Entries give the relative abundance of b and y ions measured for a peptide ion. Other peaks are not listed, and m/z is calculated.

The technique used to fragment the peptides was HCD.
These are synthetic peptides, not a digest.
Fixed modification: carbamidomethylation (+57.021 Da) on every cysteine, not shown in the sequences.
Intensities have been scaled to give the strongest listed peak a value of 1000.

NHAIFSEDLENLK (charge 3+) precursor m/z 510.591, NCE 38
147.113 / 240 [y_1], 252.109 / 570 [b_2], 260.197 / 140 [y_2], 308.687 / 20 [y_5^2], 323.146 / 1000 [b_3], 374.240 / 230 [y_3], 436.230 / 590 [b_4], 503.282 / 290 [y_4],
583.299 / 150 [b_5], 616.366 / 190 [y_5], 670.331 / 40 [b_6], 731.393 / 250 [y_6], 860.436 / 50 [y_7], 914.400 / 30 [b_8], 947.468 / 40 [y_8]

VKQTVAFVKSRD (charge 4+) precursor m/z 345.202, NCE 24
228.171 / 50 [b_2], 253.140 / 40 [y_4^2], 302.674 / 160 [y_5^2], 356.229 / 20 [b_3], 376.208 / 280 [y_6^2], 377.178 / 160 [y_3], 384.212 / 20 [y_10^3], 411.727 / 1000 [y_7^2],
426.910 / 370 [y_11^3], 457.277 / 120 [b_4], 461.261 / 150 [y_8^2], 505.273 / 310 [y_4], 511.785 / 60 [y_9^2], 556.345 / 20 [b_5], 575.814 / 50 [y_10^2], 604.341 / 240 [y_5],
751.410 / 40 [y_6], 822.447 / 20 [y_7]

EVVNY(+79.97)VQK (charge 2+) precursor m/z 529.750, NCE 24
147.113 / 580 [y_1], 229.118 / 370 [b_2], 275.171 / 50 [y_2], 328.187 / 40 [b_3], 366.160 / 110 [y_5^2], 374.240 / 160 [y_3], 415.694 / 1000 [y_6^2], 465.228 / 30 [y_7^2],
617.269 / 250 [y_4], 731.312 / 1000 [y_5], 784.328 / 30 [b_6], 830.381 / 750 [y_6], 912.386 / 40 [b_7]

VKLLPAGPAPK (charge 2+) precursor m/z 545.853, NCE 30
228.171 / 210 [b_2], 244.166 / 80 [y_2], 319.187 / 20 [y_7^2], 341.255 / 130 [b_3], 412.255 / 30 [y_4], 454.339 / 80 [b_4], 469.277 / 70 [y_5], 496.319 / 170 [y_10^2],
540.314 / 40 [y_6], 637.367 / 1000 [y_7], 750.451 / 320 [y_8], 847.540 / 30 [b_9], 863.535 / 640 [y_9], 991.630 / 20 [y_10]

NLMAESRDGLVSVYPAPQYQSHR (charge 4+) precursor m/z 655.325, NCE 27
175.119 / 45 [y_1], 228.134 / 461 [b_2], 359.175 / 202 [b_3], 399.210 / 56 [y_3], 430.212 / 22 [b_4], 449.226 / 56 [y_11^3], 458.225 / 697 [y_7^2], 493.744 / 22 [y_8^2],
527.268 / 34 [y_4], 542.270 / 1000 [y_9^2], 544.264 / 56 [b_10^2], 593.798 / 22 [b_11^2], 623.802 / 607 [y_10^2], 637.314 / 135 [b_12^2], 673.336 / 90 [y_11^2], 687.348 / 101 [y_18^3],
690.332 / 112 [y_5], 716.852 / 202 [y_12^2], 730.363 / 90 [y_19^3], 754.042 / 292 [y_20^3], 766.386 / 90 [y_13^2], 797.722 / 382 [y_21^3], 816.906 / 22 [b_15^2], 818.390 / 67 [y_6],
835.417 / 34 [y_22^3], 852.425 / 22 [b_16^2], 908.952 / 22 [y_16^2], 915.443 / 596 [y_7], 974.436 / 67 [b_9], 986.480 / 135 [y_8], 1046.512 / 67 [b_19^2], 1083.533 / 854 [y_9],
1087.520 / 124 [b_10], 1186.589 / 34 [b_11], 1246.596 / 67 [y_10], 1372.689 / 34 [b_13], 1432.697 / 34 [y_12]

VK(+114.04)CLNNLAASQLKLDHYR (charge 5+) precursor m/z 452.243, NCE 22
175.119 / 10 [y_1], 238.124 / 20 [y_3^2], 251.626 / 20 [b_3^2], 338.182 / 30 [y_2], 342.214 / 40 [b_2], 352.180 / 20 [y_5^2], 365.189 / 100 [b_5^2], 387.212 / 160 [y_9^3],
410.891 / 460 [y_10^3], 416.227 / 40 [y_6^2], 422.211 / 220 [b_6^2], 434.570 / 1000 [y_11^3], 472.265 / 160 [y_12^3], 472.769 / 110 [y_7^2], 475.241 / 40 [y_3], 478.753 / 70 [b_7^2],
502.244 / 80 [b_3], 510.279 / 50 [y_13^3], 536.799 / 80 [y_8^2], 580.315 / 710 [y_9^2], 590.268 / 40 [y_4], 615.328 / 90 [b_4], 615.833 / 660 [y_10^2], 651.352 / 550 [y_11^2],
703.352 / 40 [y_5], 707.894 / 40 [y_12^2], 729.371 / 100 [b_5], 831.447 / 40 [y_6], 843.414 / 180 [b_6]

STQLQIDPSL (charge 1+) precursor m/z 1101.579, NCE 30
189.087 / 60 [b_2], 219.134 / 80 [y_2], 316.187 / 550 [y_3], 317.146 / 1000 [b_3], 430.230 / 910 [b_4], 431.214 / 230 [y_4], 558.288 / 490 [b_5], 671.372 / 250 [b_6]

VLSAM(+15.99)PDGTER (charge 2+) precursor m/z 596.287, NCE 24
175.119 / 40 [y_1], 213.160 / 310 [b_2], 300.192 / 70 [b_3], 371.229 / 70 [b_4], 411.177 / 180 [y_7^2], 462.231 / 50 [y_4], 490.211 / 280 [y_9^2], 518.264 / 170 [b_5],
546.753 / 190 [y_10^2], 577.258 / 30 [y_5], 674.310 / 1000 [y_6], 821.346 / 230 [y_7], 892.383 / 150 [y_8], 979.415 / 600 [y_9]

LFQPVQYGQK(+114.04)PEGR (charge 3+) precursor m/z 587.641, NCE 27
175.119 / 10 [y_1], 229.622 / 30 [y_4^2], 232.140 / 70 [y_2], 261.160 / 190 [b_2], 350.690 / 50 [y_5^2], 361.183 / 20 [y_3], 389.218 / 110 [b_3], 414.720 / 10 [y_6^2],
443.230 / 40 [y_7^2], 458.236 / 440 [y_4], 524.762 / 70 [y_8^2], 585.340 / 10 [b_5], 588.791 / 120 [y_9^2], 638.326 / 50 [y_10^2], 686.852 / 1000 [y_11^2], 700.374 / 100 [y_5],
713.398 / 20 [b_6], 750.881 / 110 [y_12^2], 824.416 / 20 [y_13^2], 828.432 / 40 [y_6], 885.454 / 230 [y_7], 1048.517 / 180 [y_8], 1176.576 / 110 [y_9], 1275.644 / 20 [y_10],
1372.697 / 20 [y_11]

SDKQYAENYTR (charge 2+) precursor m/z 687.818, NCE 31
175.119 / 250 [y_1], 331.161 / 150 [b_3], 439.230 / 70 [y_3], 459.220 / 350 [b_4], 553.273 / 160 [y_4], 586.788 / 360 [y_9^2], 622.283 / 110 [b_5], 644.302 / 60 [y_10^2],
682.315 / 230 [y_5], 753.353 / 590 [y_6], 916.416 / 1000 [y_7], 1044.474 / 610 [y_8]

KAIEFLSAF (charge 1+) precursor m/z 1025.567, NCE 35
166.086 / 140 [y_1], 200.139 / 270 [b_2], 237.123 / 100 [y_2], 313.223 / 800 [b_3], 324.155 / 110 [y_3], 437.239 / 60 [y_4], 442.266 / 600 [b_4], 584.308 / 30 [y_5],
589.334 / 1000 [b_5], 702.419 / 690 [b_6], 789.451 / 300 [b_7], 860.488 / 270 [b_8]